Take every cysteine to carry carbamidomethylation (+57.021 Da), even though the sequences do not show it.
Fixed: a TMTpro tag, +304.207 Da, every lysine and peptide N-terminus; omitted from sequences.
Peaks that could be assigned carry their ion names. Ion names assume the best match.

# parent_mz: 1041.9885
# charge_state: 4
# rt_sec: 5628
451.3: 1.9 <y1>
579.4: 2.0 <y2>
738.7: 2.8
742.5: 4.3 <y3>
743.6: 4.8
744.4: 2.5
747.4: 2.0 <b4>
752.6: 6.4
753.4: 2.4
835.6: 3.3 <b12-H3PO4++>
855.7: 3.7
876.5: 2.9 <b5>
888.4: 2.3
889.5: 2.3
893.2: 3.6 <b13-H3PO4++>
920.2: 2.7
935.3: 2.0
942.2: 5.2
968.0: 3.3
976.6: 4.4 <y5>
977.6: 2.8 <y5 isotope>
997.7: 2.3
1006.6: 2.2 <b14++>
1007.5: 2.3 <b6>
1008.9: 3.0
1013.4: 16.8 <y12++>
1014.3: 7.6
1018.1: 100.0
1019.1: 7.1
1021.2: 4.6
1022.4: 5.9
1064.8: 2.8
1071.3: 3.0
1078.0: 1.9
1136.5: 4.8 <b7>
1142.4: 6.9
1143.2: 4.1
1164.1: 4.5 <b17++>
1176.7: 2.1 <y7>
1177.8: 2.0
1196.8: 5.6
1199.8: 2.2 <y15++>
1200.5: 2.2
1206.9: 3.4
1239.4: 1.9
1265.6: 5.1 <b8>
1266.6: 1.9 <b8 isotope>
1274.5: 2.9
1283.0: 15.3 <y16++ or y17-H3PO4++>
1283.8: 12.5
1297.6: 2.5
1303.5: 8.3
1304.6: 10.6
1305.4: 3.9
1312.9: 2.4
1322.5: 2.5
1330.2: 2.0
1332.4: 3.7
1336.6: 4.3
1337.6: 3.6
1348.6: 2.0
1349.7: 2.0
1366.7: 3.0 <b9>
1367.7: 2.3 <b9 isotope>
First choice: AELEEMEETHPS(+79.97)DEEGEETKAESFYQK
Confidence: 0.90
Theoretical neutral mass: 4163.9228 Da; Precursor error: +0.5 ppm; Cleavages seen: 15 of 26; Observed mass: 4163.925 Da; Residues the ladder does not order: A1-E4, H10-S12, D13-E14, G16-E17, E18-K20, A21-E22, S23-F24

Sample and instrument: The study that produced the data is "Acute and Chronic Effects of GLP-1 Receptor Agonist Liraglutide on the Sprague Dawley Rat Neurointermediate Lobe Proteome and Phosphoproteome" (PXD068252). Taxon: Rattus norvegicus. Peptides were generated by digestion with trypsin. The measurements used Orbitrap Fusion Lumos as the mass spectrometer and CID for fragmentation. Expect fragment mass errors of up to 0.5 m/z.